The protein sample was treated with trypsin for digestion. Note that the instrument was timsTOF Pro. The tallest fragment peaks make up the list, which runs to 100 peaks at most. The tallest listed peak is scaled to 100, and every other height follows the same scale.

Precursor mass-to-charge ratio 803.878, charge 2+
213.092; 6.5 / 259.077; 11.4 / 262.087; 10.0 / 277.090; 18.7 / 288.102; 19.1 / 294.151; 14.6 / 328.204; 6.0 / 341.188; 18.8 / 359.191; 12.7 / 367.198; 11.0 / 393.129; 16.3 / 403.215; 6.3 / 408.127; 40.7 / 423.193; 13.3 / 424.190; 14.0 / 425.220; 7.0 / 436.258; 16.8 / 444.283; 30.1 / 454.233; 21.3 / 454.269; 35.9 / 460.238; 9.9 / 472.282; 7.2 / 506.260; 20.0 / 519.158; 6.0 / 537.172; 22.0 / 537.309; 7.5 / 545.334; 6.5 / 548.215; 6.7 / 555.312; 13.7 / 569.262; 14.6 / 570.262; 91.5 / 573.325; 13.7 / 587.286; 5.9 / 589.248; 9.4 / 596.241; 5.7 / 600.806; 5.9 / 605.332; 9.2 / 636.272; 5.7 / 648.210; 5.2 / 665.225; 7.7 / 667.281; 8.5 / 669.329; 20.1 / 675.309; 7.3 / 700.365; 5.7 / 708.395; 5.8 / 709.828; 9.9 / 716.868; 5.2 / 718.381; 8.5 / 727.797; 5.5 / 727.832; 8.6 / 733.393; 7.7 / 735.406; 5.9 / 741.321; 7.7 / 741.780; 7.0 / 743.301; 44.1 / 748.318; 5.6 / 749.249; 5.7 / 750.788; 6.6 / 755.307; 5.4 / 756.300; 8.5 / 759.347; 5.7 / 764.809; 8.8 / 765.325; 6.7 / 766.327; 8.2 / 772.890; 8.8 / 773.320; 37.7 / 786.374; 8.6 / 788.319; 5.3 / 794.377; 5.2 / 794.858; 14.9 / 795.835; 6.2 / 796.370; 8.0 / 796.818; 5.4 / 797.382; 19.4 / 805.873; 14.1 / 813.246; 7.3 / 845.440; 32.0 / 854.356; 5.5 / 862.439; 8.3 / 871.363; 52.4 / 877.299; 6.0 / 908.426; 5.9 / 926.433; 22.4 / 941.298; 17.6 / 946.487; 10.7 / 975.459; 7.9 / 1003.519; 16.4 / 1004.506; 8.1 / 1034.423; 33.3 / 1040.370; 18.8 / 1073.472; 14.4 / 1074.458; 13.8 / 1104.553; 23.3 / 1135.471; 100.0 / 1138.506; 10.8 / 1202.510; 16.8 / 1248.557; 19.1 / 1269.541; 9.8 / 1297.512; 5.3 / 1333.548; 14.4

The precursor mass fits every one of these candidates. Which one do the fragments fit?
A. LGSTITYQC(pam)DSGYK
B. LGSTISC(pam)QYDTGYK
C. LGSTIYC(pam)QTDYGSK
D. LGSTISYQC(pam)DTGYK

A; LGSTITYQC(pam)DSGYK. Matching b and y ions: 12 for A, 6 for B, 7 for C and 6 for D.

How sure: firm
Assignments: 341.188 [b4-H2O] | 359.191 [b4] | 367.198 [y3] | 444.283 [a5] | 454.233 [y4] | 454.269 [b5-H2O] | 472.282 [b5] | 506.260 [internal-ITYQ] | 545.334 [a6] | 555.312 [b6-H2O] | 569.262 [y5] | 573.325 [b6] | 675.309 [y11^2+] | 709.828 [y12-H2O^2+] | 718.381 [b7-H2O] | 743.301 [y6] | 794.858 [precursor-H2O^2+] | 871.363 [y7] | 1034.423 [y8] | 1135.471 [y9] | 1248.557 [y10]